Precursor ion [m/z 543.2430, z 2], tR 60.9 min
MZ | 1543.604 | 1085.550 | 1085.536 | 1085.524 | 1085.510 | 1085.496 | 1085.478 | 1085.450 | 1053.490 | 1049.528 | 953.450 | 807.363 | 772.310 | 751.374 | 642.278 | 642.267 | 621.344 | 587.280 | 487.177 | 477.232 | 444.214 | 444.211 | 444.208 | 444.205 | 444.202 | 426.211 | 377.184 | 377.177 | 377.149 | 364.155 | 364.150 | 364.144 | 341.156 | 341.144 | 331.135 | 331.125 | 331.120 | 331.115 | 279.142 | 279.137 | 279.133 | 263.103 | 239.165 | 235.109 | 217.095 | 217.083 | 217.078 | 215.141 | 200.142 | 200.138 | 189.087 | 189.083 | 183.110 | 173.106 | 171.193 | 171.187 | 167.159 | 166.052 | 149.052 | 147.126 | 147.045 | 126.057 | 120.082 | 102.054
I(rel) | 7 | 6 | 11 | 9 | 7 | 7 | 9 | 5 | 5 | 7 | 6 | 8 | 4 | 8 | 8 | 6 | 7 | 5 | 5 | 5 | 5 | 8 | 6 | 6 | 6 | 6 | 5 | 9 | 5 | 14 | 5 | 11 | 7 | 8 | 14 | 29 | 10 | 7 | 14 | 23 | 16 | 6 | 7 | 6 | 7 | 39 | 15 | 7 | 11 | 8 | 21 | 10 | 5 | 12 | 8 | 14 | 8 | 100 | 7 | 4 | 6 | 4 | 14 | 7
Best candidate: SENLTDFLM[Oxidation] [99%]
Mods: oxidation on M9; Elemental formula: C46H72N10O18S; Precursor mass error: -3.0 ppm; Matched intensity: 42%; From protein: Mediator of RNA polymerase II transcription subunit 18 (MED18, Q9BUE0); Taxon: Homo sapiens; Measured neutral mass: 1084.471 Da
Labelled peaks: 102.054 [imm. E] | 120.082 [imm. F] | 166.052 [y1] | 189.087 [a2] | 215.141 [y2-CH4SO] | 217.083 [b2] | 279.137 [y2] | 331.125 [b3] | 364.150 [int TDF] | 426.211 [y3] | 444.208 [b4] | 477.232 [y4-CH4SO] | 642.278 [y5] | 807.363 [b7] | 1085.478 [p]

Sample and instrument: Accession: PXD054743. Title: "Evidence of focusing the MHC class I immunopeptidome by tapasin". Taxonomy: Homo sapiens. Recorded for this sample: strain: LCL 721.220; material: B-lymphoblast cell line; genotype: HLA-B*44:05 W147A mutant with tapasin; extract: MHC class I immunoaffinity purified peptides, acid eluted; fraction: 3. The peptides under study were measured in the absence of a protease digestion step. MS instrument: TripleTOF 5600.